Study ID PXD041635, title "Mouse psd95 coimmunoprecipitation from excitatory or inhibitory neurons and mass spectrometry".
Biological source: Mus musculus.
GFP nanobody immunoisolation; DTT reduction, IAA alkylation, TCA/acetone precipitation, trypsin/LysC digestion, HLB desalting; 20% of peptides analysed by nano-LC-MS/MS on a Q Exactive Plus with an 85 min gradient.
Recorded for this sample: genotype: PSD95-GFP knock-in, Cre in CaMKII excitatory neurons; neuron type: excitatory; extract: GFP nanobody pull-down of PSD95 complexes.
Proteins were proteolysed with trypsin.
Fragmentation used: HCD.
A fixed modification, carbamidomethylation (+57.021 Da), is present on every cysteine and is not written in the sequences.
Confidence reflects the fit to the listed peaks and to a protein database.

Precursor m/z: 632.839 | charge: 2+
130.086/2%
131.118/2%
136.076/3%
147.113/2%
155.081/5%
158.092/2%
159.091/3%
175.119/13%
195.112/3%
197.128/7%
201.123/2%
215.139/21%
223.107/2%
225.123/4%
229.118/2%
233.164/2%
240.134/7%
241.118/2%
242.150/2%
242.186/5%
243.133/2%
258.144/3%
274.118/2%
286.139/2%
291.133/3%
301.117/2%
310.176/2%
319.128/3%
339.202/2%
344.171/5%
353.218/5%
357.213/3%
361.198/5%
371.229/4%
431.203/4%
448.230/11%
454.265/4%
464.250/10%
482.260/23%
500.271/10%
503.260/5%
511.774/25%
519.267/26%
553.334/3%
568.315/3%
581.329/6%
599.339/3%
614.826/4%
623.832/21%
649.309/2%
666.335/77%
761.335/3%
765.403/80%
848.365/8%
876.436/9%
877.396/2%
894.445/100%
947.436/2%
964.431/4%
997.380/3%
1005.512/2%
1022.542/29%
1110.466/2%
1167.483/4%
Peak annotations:
mz,ion
175.119,y1
361.198,y2
448.230,y3
519.267,y4
666.335,y5
765.403,y6
894.445,y7
1022.542,y8
511.774,y8^2
568.315,y9^2
243.133,b2
371.229,b3
500.271,b4
599.339,b5
158.092,y1-NH3
344.171,y2-NH3
431.203,y3-NH3
649.309,y5-NH3
876.436,y7-H2O
1005.512,y8-NH3
503.260,y8-NH3^2
225.123,b2-H2O
353.218,b3-H2O
482.260,b4-H2O
581.329,b5-H2O
215.139,a2
623.832,precursor-H2O^2
201.123,internal-EV-CO
229.118,internal-EV
240.134,internal-KE-H2O
242.186,internal-LK
258.144,internal-KE
274.118,internal-SW
339.202,internal-KEV-H2O
357.213,internal-KEV
159.091,Imm-W
Peptide call: ELKEVFASWR
Match confidence: confident, 99%
Modifications: none
Chemical formula: C59H89N15O16
Monoisotopic mass: 1263.6612 Da
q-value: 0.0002
Neutral mass: 1263.663 Da
Residues the ladder does not order: none